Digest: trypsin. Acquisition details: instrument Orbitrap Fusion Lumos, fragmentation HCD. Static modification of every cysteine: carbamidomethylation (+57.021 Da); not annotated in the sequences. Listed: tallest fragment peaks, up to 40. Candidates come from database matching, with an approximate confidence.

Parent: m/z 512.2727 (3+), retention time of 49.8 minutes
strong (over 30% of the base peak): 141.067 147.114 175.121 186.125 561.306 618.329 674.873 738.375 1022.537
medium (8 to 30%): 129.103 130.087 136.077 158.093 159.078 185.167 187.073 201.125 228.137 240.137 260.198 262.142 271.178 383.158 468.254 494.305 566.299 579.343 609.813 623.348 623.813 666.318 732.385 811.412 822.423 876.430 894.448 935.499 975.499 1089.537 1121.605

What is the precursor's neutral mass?
M = (m/z − 1.00728) × 3 = 1533.796 Da.

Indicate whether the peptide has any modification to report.
No, none to report.

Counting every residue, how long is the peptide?
14 residues in total.

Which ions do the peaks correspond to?
y1: 147.114
y2: 262.142
y6: 666.318
y7: 822.423
y8: 935.499
y8 2+: 468.254
y9: 1022.537
y10: 1121.605
y10 2+: 561.306
y11 2+: 618.329
y12 2+: 674.873
y13 2+: 732.385
b2: 187.073
y1-H2O: 129.103
y1-NH3: 130.087
y11-NH3 2+: 609.813
a2: 159.078
internal SL: 201.125
internal IN: 228.137
Imm-Y: 136.077

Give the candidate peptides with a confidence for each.
  ADINVSLRPYGSDK [0.99]

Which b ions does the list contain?
b2.

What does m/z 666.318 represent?
mz=666.318; ion=y6; description=the last 6 residues (PYGSDK), charge 1+

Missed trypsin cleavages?
No.

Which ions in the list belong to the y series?
y1, y2, y6, y7, y8, y9, y10, y11, y12 and y13.